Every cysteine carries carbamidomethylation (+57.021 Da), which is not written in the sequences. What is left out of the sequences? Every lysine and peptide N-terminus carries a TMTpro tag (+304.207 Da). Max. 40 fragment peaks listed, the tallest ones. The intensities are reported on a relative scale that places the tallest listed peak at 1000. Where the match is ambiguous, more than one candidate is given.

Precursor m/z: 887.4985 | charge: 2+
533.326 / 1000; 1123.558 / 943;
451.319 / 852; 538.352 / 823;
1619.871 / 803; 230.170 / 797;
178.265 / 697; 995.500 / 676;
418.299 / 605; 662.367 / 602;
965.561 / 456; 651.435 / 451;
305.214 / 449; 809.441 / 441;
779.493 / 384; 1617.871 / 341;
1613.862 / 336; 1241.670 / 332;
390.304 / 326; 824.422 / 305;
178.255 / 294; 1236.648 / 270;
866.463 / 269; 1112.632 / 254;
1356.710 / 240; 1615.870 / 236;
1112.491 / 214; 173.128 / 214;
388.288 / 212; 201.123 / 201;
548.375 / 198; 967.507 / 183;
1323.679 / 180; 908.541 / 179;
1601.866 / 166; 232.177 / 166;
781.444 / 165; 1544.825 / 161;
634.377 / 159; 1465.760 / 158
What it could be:
  LDEFGEQLSK, secure
Modifications: only the fixed ones
Formula: C67[13C]14H130N14[15N]4O25
Monoisotopic mass: 1772.9806 Da
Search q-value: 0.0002
Measured neutral mass: 1772.982 Da
Order not fixed by the main ion series: none
Fragment annotation:
451.319	y1
538.352	y2
651.435	y3
779.493	y4
908.541	y5
965.561	y6
1112.632	y7
1241.670	y8
1356.710	y9
418.299	b1
533.326	b2
662.367	b3
809.441	b4
866.463	b5
995.500	b6
1123.558	b7
1236.648	b8
1323.679	b9
390.304	a1
634.377	a3
781.444	a4
967.507	a6
173.128	internal LS-CO
201.123	internal LS
305.214	tag ion

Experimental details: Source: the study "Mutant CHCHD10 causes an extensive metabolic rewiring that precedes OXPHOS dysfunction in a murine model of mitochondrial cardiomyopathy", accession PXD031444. Organism of origin: Mus musculus. Conditions of this sample: material: heart. Proteins were subjected to digestion with trypsin. Instrument = Orbitrap Fusion Lumos; fragmentation = HCD.